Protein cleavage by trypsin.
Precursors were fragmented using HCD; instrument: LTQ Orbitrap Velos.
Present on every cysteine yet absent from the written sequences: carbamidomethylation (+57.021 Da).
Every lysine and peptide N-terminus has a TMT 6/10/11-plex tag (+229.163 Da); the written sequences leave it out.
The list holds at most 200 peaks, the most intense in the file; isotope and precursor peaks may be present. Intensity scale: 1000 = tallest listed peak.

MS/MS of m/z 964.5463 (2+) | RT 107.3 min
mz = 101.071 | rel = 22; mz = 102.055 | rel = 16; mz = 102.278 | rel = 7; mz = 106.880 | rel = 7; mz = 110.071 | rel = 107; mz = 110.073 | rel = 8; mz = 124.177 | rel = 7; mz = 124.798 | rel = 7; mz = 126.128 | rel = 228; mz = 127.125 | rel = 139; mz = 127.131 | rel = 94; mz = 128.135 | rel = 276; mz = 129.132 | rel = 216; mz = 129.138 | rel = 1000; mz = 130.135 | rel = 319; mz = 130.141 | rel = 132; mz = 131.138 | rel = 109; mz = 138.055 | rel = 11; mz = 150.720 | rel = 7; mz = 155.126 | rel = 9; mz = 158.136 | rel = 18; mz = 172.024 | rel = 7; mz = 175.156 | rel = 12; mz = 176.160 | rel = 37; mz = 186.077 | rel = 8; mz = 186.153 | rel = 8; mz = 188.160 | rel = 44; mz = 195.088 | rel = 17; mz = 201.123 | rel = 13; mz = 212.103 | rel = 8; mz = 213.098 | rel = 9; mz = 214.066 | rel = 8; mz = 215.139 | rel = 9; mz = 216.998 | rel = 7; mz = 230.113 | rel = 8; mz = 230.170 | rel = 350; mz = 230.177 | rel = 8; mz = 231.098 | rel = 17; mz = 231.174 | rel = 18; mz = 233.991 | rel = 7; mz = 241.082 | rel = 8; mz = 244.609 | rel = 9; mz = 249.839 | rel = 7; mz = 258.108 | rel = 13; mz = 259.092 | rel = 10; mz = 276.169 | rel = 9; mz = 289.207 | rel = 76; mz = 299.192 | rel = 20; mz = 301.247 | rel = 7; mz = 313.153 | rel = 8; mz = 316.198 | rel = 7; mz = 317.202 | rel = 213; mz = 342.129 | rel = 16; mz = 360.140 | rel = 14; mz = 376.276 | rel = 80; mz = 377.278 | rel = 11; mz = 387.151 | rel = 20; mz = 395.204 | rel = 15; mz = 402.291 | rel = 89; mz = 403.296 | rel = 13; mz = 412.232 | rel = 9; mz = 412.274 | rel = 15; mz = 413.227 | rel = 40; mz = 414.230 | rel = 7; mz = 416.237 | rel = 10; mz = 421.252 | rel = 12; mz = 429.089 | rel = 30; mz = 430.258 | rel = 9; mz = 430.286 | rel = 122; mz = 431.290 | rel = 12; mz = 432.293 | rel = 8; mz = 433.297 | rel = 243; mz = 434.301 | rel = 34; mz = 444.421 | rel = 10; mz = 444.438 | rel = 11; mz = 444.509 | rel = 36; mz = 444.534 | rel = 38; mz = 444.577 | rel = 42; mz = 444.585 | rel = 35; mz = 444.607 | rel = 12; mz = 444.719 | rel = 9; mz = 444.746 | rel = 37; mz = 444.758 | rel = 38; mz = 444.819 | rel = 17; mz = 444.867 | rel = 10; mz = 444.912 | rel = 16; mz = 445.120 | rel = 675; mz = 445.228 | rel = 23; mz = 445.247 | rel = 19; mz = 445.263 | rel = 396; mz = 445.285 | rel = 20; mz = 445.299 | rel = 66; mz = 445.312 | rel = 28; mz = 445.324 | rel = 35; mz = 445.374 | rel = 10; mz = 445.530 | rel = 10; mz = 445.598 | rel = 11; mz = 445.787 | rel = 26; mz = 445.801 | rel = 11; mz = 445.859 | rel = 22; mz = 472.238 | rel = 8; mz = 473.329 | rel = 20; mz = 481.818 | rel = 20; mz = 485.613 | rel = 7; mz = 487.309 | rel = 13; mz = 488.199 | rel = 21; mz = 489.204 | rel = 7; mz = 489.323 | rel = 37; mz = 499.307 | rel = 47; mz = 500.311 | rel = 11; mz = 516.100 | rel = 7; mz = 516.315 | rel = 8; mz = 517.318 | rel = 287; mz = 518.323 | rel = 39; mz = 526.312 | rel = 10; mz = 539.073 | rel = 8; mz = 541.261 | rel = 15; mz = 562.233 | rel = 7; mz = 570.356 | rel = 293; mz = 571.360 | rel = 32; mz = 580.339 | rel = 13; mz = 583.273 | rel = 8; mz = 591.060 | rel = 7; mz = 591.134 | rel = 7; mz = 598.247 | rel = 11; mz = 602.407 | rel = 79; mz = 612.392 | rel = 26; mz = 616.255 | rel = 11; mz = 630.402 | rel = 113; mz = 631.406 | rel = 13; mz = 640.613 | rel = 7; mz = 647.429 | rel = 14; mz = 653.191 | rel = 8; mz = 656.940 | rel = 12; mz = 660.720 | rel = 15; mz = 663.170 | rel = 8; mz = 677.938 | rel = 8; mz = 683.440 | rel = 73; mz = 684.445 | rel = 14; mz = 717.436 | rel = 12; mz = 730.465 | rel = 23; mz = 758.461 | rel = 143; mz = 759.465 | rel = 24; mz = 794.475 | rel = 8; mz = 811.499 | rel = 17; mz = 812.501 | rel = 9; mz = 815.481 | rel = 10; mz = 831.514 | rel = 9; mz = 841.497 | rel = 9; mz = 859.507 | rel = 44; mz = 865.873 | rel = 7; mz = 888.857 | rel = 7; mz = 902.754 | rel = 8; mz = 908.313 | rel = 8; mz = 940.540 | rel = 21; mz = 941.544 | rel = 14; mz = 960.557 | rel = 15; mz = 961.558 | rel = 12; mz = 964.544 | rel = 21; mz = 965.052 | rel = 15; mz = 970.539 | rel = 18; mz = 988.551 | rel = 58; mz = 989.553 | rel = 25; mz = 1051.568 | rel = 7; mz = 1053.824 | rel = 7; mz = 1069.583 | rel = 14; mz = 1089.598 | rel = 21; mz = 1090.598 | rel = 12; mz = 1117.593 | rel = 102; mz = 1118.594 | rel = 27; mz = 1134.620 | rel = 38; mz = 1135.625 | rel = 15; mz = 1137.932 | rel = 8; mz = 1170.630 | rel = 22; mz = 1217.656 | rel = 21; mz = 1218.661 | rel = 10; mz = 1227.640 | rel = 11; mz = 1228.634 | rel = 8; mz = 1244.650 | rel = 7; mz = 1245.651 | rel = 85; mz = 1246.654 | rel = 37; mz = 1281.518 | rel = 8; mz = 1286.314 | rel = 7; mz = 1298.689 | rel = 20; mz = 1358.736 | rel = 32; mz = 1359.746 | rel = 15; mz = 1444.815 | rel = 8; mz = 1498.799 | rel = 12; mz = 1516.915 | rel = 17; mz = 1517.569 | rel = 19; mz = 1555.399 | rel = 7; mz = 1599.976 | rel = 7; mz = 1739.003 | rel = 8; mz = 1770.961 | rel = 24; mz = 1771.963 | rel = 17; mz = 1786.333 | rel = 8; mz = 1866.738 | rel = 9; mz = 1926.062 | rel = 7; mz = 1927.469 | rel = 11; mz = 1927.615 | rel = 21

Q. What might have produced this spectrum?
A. SISIQTEEQIHGK [99%]

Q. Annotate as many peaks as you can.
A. 129.14: tag reporter, 230.17: intact tag, 130.14: tag reporter, 570.36: y3, 517.32: b3, 128.14: tag reporter, 433.30: y2, 126.13: tag reporter, 129.13: tag reporter, 317.20: b1, 758.46: b5, 127.13: tag reporter, 130.14: tag reporter, 430.29: b2, 630.40: b4, 131.14: tag reporter, 110.07: immonium H, 1117.59: b8, 127.13: tag reporter, 402.29: a2, 1245.65: b9, 376.28: y1, 602.41: a4, 289.21: a1, 683.44: y4, 988.55: b7, 499.31: b3-H2O, 859.51: b6, 518.32: b3 13C, 489.32: a3, 1246.65: b9 13C, 434.30: y2 13C, 571.36: y3 13C, 1358.74: b10, 1118.59: b8 13C, 612.39: b4-H2O, 989.55: b7 13C, 759.47: b5 13C, 730.47: a5, 101.07: immonium Q, 1170.63: y8, 488.20: int QTEE, 1217.66: a9, 940.54: y6, 964.54: precursor 2+, 1089.60: a8, 1298.69: y9, 387.15: int EEQ, 970.54: b7-H2O, 231.17: intact tag 13C, 195.09: int HG, 231.10: int TE, 811.50: y5, 102.06: immonium E, 342.13: int TEE-H2O, 960.56: a7, 412.27: b2-H2O, 965.05: precursor 2+ 13C, 1359.75: b10 13C, 1069.58: y7, 941.54: y6 13C, 684.45: y4 13C, 360.14: int TEE, 403.30: a2 13C, 258.11: int EQ, 201.12: int IS, 631.41: b4 13C, 1498.80: y11, 431.29: b2 13C, 1090.60: a8 13C, 961.56: a7 13C, 1227.64: b9-H2O, 377.28: y1 13C, 500.31: b3-H2O 13C, 1218.66: a9 13C, 259.09: int EE, 831.51: a6, 812.50: y5 13C, 841.50: b6-H2O, 241.08: int EE-H2O, 794.48: y5-NH3, 472.24: int IQTE, 1228.63: b9-H2O 13C, 212.10: int QT-H2O, 230.11: int QT, 1051.57: y7-H2O, 489.20: int QTEE 13C

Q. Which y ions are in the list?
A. y1, y2, y3, y4, y5, y6, y7, y8, y9 and y11.

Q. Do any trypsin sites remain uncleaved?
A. No, none.

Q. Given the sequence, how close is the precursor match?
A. The theoretical value, m/z 964.5463, yields a relative error of 0.0 ppm.

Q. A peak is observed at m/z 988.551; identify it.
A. Ion: b7. m/z: 988.551. Corresponds to the first 7 residues (SISIQTE), charge 1+.